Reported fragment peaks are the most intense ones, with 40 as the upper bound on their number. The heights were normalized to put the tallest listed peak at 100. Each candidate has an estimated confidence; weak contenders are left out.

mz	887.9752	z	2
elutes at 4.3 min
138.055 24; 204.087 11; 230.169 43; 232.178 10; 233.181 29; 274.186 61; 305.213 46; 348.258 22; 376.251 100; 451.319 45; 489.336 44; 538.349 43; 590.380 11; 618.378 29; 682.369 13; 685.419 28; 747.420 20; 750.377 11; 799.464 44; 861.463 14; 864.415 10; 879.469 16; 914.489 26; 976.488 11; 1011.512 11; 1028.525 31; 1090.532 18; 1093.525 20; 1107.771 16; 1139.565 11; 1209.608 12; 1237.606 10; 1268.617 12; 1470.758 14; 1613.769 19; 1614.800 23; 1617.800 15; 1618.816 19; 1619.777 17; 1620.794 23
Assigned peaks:
- 376.251: b1
- 305.213: cleaved tag
- 451.319: y1
- 799.464: y4
- 489.336: b2
- 538.349: y2
- 1028.525: y6
- 618.378: b3
- 685.419: y3
- 914.489: y5
- 348.258: a1
- 747.420: b4
- 1090.532: b7
- 879.469: p-NH3^2
- 861.463: b5
- 1209.608: a8
- 1268.617: y8-H2O
- 590.380: a3
- 1139.565: y7-H2O
- 1011.512: y6-NH3
- 976.488: b6
- 1237.606: b8
Match: [TMTpro]-AIEENN[Deamidated]NFSK[TMTpro]
ID confidence: 55%
Close rivals: [TMTpro]-ALEENN[Deamidated]NFSK[TMTpro] - 45%
Observed mass: 1773.936 Da

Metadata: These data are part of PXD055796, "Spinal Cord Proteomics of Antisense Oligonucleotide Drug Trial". Sample from Homo sapiens. The sample: run type: fraction series; material: spinal cord tissue; extract: high-pH reversed-phase peptide fraction; fraction: 55. The digestion used trypsin. Instrument and fragmentation method: Orbitrap Astral, HCD.